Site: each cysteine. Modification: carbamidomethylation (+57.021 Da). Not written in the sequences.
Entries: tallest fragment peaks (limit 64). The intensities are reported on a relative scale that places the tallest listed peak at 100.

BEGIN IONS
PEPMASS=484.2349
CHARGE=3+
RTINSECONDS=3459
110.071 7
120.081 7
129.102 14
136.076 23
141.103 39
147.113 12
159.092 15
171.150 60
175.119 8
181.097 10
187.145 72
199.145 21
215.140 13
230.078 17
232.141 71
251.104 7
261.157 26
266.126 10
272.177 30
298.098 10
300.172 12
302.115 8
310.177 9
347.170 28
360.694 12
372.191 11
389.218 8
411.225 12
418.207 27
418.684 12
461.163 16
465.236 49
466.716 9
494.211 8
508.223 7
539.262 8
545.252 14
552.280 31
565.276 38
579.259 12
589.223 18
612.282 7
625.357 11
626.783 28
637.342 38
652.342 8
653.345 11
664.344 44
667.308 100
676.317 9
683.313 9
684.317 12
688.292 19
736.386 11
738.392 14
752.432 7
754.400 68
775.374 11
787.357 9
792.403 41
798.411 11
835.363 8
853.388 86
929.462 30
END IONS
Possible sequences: {"VVYCHQVFAN[Deamidated]GR": "99%"}
Mass error: +0.4 ppm
Intensity explained: 39%
Cleavages seen: 11 of 11
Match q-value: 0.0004
Observed mass: 1449.683 Da
Assigned peaks: y(2) 232.141, a(2) 171.150, y(8)++ 465.236, y(6) 664.344, y(7) 792.403, y(5) 565.276, y(8) 929.462, y(3) 347.170, y(10)++ 626.783, y(4) 418.207, Y immonium 136.076, b(2) 199.145, internal YCHQ 589.223, internal YCH 461.163, y(9)++ 545.252, y(7)-NH3 775.374, y(11)++ 676.317, b(6) 787.357, y(1) 175.119, F immonium 120.081, H immonium 110.071

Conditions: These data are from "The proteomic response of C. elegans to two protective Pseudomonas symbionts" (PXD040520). Sample from Caenorhabditis elegans. Conditions of this sample: material: whole body; genotype: wild type; treatment: Escherichia coli OP50 (control); time: 12 h post L4 (young adult); medium: peptone-free medium plates. Protease: trypsin. Instrument used: Orbitrap Fusion Lumos. Fragmentation used: HCD.